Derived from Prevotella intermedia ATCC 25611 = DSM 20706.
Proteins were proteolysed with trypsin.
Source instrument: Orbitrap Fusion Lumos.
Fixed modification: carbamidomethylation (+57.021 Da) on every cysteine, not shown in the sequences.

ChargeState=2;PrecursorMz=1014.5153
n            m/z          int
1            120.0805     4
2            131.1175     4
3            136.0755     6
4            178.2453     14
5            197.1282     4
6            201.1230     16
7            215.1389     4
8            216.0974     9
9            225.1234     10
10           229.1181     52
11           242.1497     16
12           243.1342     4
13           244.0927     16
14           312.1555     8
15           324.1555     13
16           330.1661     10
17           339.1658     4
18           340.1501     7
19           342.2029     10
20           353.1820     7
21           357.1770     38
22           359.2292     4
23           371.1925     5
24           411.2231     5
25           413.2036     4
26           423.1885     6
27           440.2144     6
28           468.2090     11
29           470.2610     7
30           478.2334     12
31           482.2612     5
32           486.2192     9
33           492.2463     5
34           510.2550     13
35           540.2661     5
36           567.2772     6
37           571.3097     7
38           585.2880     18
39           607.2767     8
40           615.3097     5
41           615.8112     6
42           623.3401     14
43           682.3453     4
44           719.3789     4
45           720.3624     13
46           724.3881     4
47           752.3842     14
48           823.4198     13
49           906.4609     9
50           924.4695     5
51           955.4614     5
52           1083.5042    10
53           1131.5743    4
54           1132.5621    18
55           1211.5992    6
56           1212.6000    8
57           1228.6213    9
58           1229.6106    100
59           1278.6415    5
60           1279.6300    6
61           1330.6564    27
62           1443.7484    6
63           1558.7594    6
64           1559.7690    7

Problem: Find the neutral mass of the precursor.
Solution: Using (m/z − 1.00728) × 2, the mass is 2027.016 Da.

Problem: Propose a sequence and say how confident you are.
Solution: VELQDITPPESVLQ[Deamidated]AMEK
Posterior probability: 0.99
Not ruled out: none close

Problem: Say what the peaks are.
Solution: 1229.6106: y11, 229.1181: b2, 357.1770: int(LQD), 1330.6564: y12, 585.2880: b5, 1132.5621: y10, 242.1497: int(LQ), 201.1230: a2, 244.0927: int(QD), 623.3401: int(PPESVL), 720.3624: y6, 510.2550: int(PPESV), 324.1555: int(PPE), 478.2334: y4, 330.1661: int(DIT), 225.1234: int(EL-H2O), 342.2029: b3, 216.0974: int(QD-CO), 486.2192: int(ELQD), 906.4609: y8, 312.1555: int(DIT-H2O), 607.2767: y5, 1212.6000: y11-H2O M+1, 353.1820: int(ELQ-H2O), 470.2610: b4, 1559.7690: y14 M+1, 1211.5992: y11-H2O, 1443.7484: y13, 1558.7594: y14, 615.8112: y11 2+ M+1, 567.2772: b5-H2O, 371.1925: int(ELQ), 615.3097: y11 2+, 215.1389: int(IT), 413.2036: int(PESV), 197.1282: int(IT-H2O), 243.1342: int(EL)